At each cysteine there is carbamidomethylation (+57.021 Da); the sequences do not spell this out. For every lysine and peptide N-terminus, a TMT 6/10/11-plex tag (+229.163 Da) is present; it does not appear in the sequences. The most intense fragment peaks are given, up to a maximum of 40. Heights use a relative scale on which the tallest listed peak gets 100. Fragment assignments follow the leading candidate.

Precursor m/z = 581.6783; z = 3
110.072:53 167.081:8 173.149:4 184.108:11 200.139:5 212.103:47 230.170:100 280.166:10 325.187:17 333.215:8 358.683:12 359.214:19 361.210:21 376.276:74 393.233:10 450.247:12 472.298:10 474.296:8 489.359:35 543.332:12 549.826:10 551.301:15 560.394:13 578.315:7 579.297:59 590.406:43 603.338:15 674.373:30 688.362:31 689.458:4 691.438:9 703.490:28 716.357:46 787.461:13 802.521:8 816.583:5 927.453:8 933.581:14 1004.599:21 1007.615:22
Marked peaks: 376.276 [y(1)+ +K]; 489.359 [y(2)+ +L]; 590.406 [y(3)+ +T]; 703.490 [y(4)+ +I]; 816.583 [y(5)+ +I]; 393.233 [b(1)+ +Y]; 579.297 [b(3)+ +GQ(deam)]; 716.357 [b(4)+ +H]; 358.683 [b(4)++]; 927.453 [b(6)+ +PN]; 551.301 [a(3)+]; 688.362 [a(4)+]; 184.108 [internal-PN-CO]; 212.103 [internal-PN]; 325.187 [internal-PNI]; 110.072 [imm H]; 230.170 [tag ion]
Interpretation: YGQ(deam)HPNIITLK
P(correct): 99%
Mods: deamidation on Q3
Calculated mass: 1742.0133 Da
Matched intensity: 68%
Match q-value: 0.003
Observed mass: 1742.013 Da
Residues the ladder does not order: G2-Q3, P5-N6

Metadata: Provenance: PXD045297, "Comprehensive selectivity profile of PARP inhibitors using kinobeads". organism=Homo sapiens. Sample details: material: lysate mix of HEK293, K-562, HepG2 cells and placenta; method: kinobeads pull-down, TMT labelled. The digestion used trypsin.